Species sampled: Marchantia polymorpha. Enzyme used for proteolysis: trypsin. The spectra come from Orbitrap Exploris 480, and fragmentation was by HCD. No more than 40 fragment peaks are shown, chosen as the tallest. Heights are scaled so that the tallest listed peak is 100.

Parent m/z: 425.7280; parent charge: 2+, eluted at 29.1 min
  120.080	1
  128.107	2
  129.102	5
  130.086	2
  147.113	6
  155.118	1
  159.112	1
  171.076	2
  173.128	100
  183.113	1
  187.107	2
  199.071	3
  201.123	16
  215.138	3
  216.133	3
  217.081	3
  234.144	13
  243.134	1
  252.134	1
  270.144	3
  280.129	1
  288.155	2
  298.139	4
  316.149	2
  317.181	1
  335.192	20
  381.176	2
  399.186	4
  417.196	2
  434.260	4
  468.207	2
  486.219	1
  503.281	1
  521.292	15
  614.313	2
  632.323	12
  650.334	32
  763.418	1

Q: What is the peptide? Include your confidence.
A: SLESVTSK (confidence 99%)

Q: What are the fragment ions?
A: 147.113 -> y1; 234.144 -> y2; 335.192 -> y3; 434.260 -> y4; 521.292 -> y5; 650.334 -> y6; 763.418 -> y7; 201.123 -> b2; 417.196 -> b4; 129.102 -> y1-H2O; 130.086 -> y1-NH3; 216.133 -> y2-H2O; 317.181 -> y3-H2O; 503.281 -> y5-H2O; 632.323 -> y6-H2O; 183.113 -> b2-H2O; 399.186 -> b4-H2O; 173.128 -> a2; 159.112 -> int(SV-CO); 187.107 -> int(SV); 199.071 -> int(ES-H2O); 215.138 -> int(LE-CO); 217.081 -> int(ES); 243.134 -> int(LE); 270.144 -> int(SVT-H2O); 288.155 -> int(SVT); 298.139 -> int(ESV-H2O); 316.149 -> int(ESV)

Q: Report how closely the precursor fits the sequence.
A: Error in ppm: -3.4 (calculated m/z 425.7295).

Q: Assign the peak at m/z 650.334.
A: m/z 650.334: y6, the last 6 residues (ESVTSK), charge 1+.

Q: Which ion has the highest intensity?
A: The peak at m/z 173.128 belongs to a2, i.e. the first 2 residues (SL), charge 1+, minus CO.